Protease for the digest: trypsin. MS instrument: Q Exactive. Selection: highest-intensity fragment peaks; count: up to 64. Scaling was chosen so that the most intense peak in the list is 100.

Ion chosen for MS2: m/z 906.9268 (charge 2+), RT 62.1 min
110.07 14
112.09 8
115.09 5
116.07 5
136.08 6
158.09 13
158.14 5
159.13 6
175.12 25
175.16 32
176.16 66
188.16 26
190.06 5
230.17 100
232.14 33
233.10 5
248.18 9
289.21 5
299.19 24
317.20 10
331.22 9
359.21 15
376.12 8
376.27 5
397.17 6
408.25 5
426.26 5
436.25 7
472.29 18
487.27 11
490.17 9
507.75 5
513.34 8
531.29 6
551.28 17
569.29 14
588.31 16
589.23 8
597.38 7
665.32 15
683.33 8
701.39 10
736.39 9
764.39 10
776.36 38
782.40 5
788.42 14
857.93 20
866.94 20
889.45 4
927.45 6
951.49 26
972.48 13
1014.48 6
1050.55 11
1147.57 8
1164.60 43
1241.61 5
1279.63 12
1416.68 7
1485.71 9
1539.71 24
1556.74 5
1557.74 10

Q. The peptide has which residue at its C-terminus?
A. The residue is arginine (R).

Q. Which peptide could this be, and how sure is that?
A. [TMT6plex]-S[Phospho]HDNVYSLGGLEGR
Assignment confidence: 99%

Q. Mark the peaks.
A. intact tag = 230.17, y11+ = 1164.60, y2+ = 232.14, y9+ = 951.49, y1+ = 175.12, prec-H3PO4++ = 857.93, b3-H3PO4+ = 551.28, y6+ = 588.31, b4-H3PO4+ = 665.32, Imm-H = 110.07, y8+ = 788.42, y1-NH3+ = 158.09, y12+ = 1279.63, y10+ = 1050.55, y7+ = 701.39, b5-H3PO4+ = 764.39, y11-NH3+ = 1147.57, Imm-R-NH3 = 112.09, b2-H3PO4+ = 436.25, y13+ = 1416.68, Imm-Y = 136.08, b6-H3PO4+ = 927.45, b1+ = 397.17, b7-H3PO4+ = 1014.48, y5+ = 531.29, b7-H3PO4++ = 507.75, b10-H3PO4+ = 1241.61

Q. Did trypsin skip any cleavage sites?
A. None present.

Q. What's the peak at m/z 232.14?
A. The peak at m/z 232.14 belongs to y2+, i.e. the last 2 residues (GR), charge 1+.